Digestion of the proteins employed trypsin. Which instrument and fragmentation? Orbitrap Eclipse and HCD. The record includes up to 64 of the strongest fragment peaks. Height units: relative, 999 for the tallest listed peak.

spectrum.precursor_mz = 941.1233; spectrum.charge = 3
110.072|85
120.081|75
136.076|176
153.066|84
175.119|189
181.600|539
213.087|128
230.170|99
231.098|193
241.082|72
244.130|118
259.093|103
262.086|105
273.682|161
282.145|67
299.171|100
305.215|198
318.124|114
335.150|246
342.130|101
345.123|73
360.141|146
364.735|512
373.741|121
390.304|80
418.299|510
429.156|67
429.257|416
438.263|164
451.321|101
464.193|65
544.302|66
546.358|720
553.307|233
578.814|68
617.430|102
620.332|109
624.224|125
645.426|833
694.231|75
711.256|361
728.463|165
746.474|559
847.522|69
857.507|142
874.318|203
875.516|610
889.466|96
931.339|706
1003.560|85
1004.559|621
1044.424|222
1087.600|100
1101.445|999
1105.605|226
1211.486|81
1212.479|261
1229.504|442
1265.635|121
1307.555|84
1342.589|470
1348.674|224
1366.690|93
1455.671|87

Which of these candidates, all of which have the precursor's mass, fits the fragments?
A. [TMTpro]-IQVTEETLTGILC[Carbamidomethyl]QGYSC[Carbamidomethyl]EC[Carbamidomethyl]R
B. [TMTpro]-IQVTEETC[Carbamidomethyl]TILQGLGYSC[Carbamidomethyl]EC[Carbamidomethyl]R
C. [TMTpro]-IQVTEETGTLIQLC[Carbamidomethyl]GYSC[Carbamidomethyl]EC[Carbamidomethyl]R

Selected: B, [TMTpro]-IQVTEETC[Carbamidomethyl]TILQGLGYSC[Carbamidomethyl]EC[Carbamidomethyl]R. Matches among the b and y ions: 14 for A, 21 for B and 14 for C.

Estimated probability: 99%
Peak annotations: 175.119 [y1]; 335.150 [y2]; 464.193 [y3]; 624.224 [y4]; 711.256 [y5]; 874.318 [y6]; 931.339 [y7]; 1044.424 [y8]; 1101.445 [y9]; 1229.504 [y10]; 1342.589 [y11]; 1455.671 [y12]; 418.299 [b1]; 546.358 [b2]; 645.426 [b3]; 746.474 [b4]; 875.516 [b5]; 1004.559 [b6]; 1105.605 [b7]; 1265.635 [b8]; 1366.690 [b9]; 318.124 [y2-NH3]; 694.231 [y5-NH3]; 1211.486 [y10-H2O]; 1212.479 [y10-NH3]; 728.463 [b4-H2O]; 857.507 [b5-H2O]; 1087.600 [b7-H2O]; 1348.674 [b9-H2O]; 390.304 [a1]; 617.430 [a3]; 847.522 [a5]; 213.087 [int TE-H2O]; 231.098 [int TE]; 241.082 [int EE-H2O]; 259.093 [int EE]; 262.086 [int TC[Carbamidomethyl]]; 299.171 [int LQG]; 342.130 [int TEE-H2O]; 360.141 [int TEE]; 136.076 [imm. Y]; 305.215 [whole tag]